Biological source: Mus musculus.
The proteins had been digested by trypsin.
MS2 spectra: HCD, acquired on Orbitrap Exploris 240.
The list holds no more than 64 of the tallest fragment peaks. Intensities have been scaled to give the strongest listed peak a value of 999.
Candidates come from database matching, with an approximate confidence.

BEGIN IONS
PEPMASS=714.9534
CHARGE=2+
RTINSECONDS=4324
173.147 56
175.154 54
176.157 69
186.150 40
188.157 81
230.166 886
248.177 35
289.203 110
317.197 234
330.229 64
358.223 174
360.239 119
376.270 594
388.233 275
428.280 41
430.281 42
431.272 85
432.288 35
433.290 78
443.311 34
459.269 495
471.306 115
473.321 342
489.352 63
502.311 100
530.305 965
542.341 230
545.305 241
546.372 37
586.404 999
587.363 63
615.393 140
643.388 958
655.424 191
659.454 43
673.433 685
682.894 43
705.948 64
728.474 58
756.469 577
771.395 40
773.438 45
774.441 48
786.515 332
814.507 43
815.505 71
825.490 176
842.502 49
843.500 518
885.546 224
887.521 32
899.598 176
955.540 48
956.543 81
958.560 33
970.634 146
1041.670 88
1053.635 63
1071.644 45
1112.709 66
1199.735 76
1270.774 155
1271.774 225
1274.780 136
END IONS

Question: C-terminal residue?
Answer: K, that is, lysine.

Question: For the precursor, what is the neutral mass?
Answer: First m/z − 1.00728, then × 2: 1427.892 Da.

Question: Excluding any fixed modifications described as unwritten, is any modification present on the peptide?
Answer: Yes, report a TMT 6/10/11-plex tag on the N-terminus and a TMT 6/10/11-plex tag on K10.

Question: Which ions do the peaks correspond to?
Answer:
376.270	y1+
489.352	y2+
586.404	y3+
673.433	y4+
786.515	y5+
899.598	y6+
970.634	y7+
1041.670	y8+
1112.709	y9+
317.197	b1+
388.233	b2+
459.269	b3+
530.305	b4+
643.388	b5+
756.469	b6+
843.500	b7+
1053.635	b9+
655.424	y4-H2O+
825.490	b7-H2O+
289.203	a1+
360.239	a2+
431.272	a3+
502.311	a4+
615.393	a5+
728.474	a6+
815.505	a7+
705.948	precursor-H2O++
230.166	tag ion

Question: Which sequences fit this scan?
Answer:
  [TMT6plex]-SAAALLSPIK[TMT6plex] (prob. 99%)